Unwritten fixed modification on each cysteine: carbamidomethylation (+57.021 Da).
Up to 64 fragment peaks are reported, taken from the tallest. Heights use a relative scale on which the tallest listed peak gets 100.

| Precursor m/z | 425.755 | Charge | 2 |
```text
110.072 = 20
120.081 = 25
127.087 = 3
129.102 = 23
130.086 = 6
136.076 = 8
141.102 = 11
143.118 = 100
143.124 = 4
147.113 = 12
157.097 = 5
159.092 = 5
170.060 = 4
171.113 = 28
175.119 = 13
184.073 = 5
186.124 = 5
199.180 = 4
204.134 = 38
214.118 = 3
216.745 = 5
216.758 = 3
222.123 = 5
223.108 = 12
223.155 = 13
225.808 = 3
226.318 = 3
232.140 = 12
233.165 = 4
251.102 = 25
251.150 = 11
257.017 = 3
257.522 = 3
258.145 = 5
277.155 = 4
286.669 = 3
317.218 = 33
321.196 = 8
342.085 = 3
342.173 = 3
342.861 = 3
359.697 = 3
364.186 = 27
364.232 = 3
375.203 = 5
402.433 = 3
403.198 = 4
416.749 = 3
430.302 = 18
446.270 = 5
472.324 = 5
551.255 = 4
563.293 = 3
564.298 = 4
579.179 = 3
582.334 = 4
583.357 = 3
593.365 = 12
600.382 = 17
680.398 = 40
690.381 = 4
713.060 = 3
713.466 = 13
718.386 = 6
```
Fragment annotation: y(1) 147.113 | y(2) 204.134 | y(3) 317.218 | y(4) 430.302 | y(5) 593.365 | y(6) 680.398 | b(2) 171.113 | b(3) 258.145 | y(1)-H2O 129.102 | y(1)-NH3 130.086 | y(2)-H2O 186.124 | b(4)-H2O 403.198 | a(2) 143.118 | prec-H2O++ 416.749 | internal SY-CO 223.108 | internal SY 251.102 | internal YI 277.155 | internal LSY 364.186 | Imm-Y 136.076
Best candidate: GLSYIIGK, probability 99%
Explained intensity: 59% | Bond coverage: 6 of 7 | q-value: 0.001 | Protein match: Leukotriene-a4 hydrolase (A0A0F7SK11) | Taxon: Phaffia rhodozyma | Neutral mass: 849.495 Da

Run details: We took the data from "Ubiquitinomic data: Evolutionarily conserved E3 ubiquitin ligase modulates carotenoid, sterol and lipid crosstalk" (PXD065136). Organism of origin: Phaffia rhodozyma. Conditions of this sample: strain: CBS 6938; genotype: wild type; material: cells; time: 12 h culture; extract: K-ε-GG ubiquitin remnant peptide enrichment. The sample was digested using trypsin. MS2 spectra: HCD, acquired on Q Exactive HF-X.